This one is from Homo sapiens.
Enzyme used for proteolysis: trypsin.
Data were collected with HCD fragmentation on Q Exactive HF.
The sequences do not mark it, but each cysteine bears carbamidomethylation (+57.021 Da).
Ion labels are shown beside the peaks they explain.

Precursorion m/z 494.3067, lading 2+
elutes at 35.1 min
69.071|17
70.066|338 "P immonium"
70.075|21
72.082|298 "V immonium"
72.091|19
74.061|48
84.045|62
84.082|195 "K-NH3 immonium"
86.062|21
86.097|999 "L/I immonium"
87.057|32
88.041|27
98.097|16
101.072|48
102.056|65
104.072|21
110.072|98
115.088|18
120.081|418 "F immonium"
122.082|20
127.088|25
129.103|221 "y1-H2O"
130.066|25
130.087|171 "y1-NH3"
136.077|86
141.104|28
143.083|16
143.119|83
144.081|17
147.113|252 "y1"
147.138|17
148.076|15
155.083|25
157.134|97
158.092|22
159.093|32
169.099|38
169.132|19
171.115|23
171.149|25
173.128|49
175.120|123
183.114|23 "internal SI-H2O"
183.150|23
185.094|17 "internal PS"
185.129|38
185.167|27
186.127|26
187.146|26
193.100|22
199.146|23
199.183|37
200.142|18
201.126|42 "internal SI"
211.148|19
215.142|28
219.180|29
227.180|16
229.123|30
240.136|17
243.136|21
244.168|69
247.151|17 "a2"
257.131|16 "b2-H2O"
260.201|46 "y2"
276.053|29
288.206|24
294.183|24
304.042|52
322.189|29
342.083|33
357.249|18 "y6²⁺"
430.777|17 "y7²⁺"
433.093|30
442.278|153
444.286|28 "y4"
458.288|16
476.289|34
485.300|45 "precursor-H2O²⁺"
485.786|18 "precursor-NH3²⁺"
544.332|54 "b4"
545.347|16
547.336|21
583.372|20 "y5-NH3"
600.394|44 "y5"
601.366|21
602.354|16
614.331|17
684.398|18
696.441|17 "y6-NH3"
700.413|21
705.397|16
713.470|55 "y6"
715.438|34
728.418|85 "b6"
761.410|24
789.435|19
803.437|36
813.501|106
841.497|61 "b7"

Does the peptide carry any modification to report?
Yes, namely formylation on the N-terminus.

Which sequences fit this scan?
[Formyl]-VFIRPSIK [strong, 90%]